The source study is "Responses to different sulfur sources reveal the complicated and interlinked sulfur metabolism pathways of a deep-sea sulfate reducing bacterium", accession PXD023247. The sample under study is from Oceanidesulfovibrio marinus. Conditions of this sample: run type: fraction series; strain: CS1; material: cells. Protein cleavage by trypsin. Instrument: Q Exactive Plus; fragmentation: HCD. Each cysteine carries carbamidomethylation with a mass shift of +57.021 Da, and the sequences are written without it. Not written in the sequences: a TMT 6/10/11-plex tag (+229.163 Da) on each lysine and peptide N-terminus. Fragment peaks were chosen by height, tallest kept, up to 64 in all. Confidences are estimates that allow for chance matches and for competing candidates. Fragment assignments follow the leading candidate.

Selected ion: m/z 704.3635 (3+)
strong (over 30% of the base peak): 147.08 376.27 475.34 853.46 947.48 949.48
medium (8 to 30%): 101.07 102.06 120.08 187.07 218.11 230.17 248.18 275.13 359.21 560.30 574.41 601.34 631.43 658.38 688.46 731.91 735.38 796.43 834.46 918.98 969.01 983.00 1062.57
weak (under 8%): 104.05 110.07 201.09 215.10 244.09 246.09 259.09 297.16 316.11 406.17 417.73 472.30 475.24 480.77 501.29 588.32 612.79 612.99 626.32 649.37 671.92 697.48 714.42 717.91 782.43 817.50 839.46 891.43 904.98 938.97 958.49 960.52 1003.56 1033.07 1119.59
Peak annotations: y1 +Q at 147.08 | y2 +A at 218.11 | y3 +G at 275.13 | y4 +M at 406.17 | b1 +E at 359.21 | b2 +I at 472.30 | b3 +E at 601.34 | b4 +L at 714.42 | b6 +ED at 958.49 | b7++ +K at 658.38 | b8++ +F at 731.91 | b9++ +E at 796.43 | b10++ +N at 853.46 | b11++ +M at 918.98 | b12++ +G at 947.48 | b13++ +A at 983.00 | y2-NH3 at 201.09 | b7-H2O++ at 649.37 | b12-NH3++ at 938.97 | int(EN) at 244.09 | int(NM) at 246.09 | Imm-Q at 101.07 | Imm-E at 102.06 | Imm-M at 104.05 | Imm-F at 120.08 | cleaved tag at 230.17
ID: EIELEDKFENMGAQ (confident)
Modified residues: only the fixed ones; Monoisotopic mass: 2110.0658 Da; Mass error: +1.4 ppm; Matched intensity: 53%; Backbone bonds with an ion: 12 of 13; Protein: Chaperonin GroEL (groL, A0A6P1ZMB9); Organism: Oceanidesulfovibrio marinus; Stretches of unproven order: E5-D6